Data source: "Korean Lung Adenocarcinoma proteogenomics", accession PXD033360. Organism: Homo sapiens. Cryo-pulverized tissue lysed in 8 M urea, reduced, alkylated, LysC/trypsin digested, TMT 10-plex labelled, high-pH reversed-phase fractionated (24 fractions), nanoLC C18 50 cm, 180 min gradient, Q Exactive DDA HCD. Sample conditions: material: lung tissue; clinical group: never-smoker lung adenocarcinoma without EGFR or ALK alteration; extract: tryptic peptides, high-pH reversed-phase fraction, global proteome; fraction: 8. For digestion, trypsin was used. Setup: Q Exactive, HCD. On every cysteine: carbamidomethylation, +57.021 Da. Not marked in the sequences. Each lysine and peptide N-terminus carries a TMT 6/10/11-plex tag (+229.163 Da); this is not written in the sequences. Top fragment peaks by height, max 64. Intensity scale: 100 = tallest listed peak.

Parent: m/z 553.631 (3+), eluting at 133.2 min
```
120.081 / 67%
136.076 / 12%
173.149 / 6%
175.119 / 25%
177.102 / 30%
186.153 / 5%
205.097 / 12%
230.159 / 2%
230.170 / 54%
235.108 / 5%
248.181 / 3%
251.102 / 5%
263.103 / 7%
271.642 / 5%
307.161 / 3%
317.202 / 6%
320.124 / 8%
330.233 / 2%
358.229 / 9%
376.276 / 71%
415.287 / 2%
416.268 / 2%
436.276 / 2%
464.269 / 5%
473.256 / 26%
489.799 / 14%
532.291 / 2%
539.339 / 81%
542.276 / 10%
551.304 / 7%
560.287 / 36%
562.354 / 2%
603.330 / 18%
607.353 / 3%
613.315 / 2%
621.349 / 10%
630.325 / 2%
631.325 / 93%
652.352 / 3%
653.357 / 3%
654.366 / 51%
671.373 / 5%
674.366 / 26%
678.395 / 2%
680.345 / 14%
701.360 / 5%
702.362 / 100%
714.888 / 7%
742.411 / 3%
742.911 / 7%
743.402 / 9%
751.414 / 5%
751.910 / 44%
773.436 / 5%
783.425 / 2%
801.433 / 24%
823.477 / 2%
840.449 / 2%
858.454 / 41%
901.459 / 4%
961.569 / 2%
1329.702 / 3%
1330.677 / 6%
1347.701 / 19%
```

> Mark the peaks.
y1 +K	376.276
y2 +Y	539.339
y3 +D	654.366
b1 +Q	358.229
b2 +D	473.256
b3 +S	560.287
b4 +A	631.325
b5 +A	702.362
b6 +V	801.433
b7 +G	858.454
b3-H2O	542.276
b4-H2O	613.315
b6-H2O	783.425
b7-H2O	840.449
a1	330.233
a3	532.291
a4	603.330
a5	674.366
a6	773.436
GF-CO internal	177.102
GF internal	205.097
FD-CO internal	235.108
FD internal	263.103
GFD internal	320.124
immonium F	120.081
immonium Y	136.076
intact tag	230.170

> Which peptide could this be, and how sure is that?
QDSAAVGFDYK - very high

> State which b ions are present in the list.
b1, b2, b3, b4, b5, b6 and b7.

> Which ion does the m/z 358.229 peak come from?
m/z 358.229 corresponds to b1, i.e. the first residue (Q), charge 1+.